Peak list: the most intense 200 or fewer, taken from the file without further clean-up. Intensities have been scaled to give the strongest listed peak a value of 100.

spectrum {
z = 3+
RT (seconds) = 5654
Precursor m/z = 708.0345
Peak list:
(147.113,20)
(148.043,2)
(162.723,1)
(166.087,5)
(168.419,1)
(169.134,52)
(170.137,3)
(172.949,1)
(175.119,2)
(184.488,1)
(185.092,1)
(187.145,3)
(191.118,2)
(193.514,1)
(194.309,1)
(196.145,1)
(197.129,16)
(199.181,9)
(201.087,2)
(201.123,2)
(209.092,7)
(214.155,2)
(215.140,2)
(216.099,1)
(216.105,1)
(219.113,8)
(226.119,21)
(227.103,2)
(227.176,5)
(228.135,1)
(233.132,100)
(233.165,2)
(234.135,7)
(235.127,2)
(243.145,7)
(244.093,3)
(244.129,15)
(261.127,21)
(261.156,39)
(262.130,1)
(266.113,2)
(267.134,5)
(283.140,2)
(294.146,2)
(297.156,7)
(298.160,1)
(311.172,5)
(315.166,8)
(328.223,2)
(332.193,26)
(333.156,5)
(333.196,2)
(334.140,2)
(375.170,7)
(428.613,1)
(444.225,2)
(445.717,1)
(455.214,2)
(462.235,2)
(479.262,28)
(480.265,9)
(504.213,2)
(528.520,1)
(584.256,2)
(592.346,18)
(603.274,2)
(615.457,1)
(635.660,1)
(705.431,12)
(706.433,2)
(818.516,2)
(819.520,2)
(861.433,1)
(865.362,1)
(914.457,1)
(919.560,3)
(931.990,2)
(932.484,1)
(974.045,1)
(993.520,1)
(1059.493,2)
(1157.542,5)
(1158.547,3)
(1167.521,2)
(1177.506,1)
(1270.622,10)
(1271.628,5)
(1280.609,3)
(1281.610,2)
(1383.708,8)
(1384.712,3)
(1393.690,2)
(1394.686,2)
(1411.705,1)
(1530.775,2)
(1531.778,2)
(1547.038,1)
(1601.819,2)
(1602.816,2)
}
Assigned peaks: y1 +K (147.113); y2 +N (261.156); y3 +A (332.193); y4 +F (479.262); y5 +I (592.346); y6 +L (705.431); y7 +L (818.516); y8 +T (919.560); b2 +M(ox)L (261.127); b3 +N (375.170); b4 +E (504.213); y2-H2O (243.145); y2-NH3 (244.129); y3-NH3 (315.166); y4-NH3 (462.235); b2-CH4SO (197.129); b3-CH4SO (311.172); a2 (233.132); int TL-CO (187.145); int FA-CO (191.118); int LL-CO (199.181); int TL (215.140); int NE-CO (216.099); int FA (219.113); int LL (227.176); int LN (228.135); int NE (244.093); int TLL (328.223); int FAN (333.156); a2 M+1 (234.135); b2 M+1 (262.130); y3 M+1 (333.196); y4 M+1 (480.265); y6 M+1 (706.433)
Plausible peptides:
1. M(ox)LNEDELRDATLLIFANK	very strong, 99%
Precursor error: +1.9 ppm | Bonds covered: 11 of 17 | Neutral mass: 2121.082 Da

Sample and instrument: Proteolytic enzyme: trypsin. Instrument used: Q Exactive.